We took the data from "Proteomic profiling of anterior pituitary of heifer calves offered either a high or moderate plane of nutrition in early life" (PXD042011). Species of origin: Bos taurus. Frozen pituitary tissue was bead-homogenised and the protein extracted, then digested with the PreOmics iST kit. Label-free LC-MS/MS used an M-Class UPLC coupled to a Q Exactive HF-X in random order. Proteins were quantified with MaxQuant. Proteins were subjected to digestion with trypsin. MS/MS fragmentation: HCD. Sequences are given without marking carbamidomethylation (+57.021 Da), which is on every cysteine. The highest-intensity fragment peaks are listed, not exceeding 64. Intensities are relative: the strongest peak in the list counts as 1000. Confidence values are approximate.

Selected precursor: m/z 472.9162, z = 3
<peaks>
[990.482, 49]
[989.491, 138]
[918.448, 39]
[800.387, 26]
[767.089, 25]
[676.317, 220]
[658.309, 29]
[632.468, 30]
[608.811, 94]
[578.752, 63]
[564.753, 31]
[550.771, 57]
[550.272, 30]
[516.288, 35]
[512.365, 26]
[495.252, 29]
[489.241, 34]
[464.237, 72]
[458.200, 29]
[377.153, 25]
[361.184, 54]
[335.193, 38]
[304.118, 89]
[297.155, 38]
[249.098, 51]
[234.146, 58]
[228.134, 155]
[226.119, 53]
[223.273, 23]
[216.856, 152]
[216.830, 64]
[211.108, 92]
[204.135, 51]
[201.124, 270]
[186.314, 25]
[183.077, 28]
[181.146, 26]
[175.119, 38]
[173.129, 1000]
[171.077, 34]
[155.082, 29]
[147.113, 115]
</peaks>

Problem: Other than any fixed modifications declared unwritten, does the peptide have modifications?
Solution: No.

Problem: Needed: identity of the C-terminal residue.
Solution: Lysine, written K.

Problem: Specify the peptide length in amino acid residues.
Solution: 13 residues long.

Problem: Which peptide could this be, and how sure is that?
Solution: TVVQANKPDETSK [99%]

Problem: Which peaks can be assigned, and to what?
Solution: 147.113 y1; 173.129 a2; 201.124 b2; 228.134 VQ internal; 234.146 y2; 335.193 y3; 464.237 y4; 495.252 y9(2+); 550.272 y10-18(2+); 550.771 y10-17(2+); 608.811 y11(2+); 658.309 y6-18; 676.317 y6; 918.448 y8; 989.491 y9

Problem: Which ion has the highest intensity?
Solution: The peak at m/z 173.129 comes from a2, that is, the first 2 residues (TV), charge 1+, minus CO.

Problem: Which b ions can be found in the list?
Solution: b2.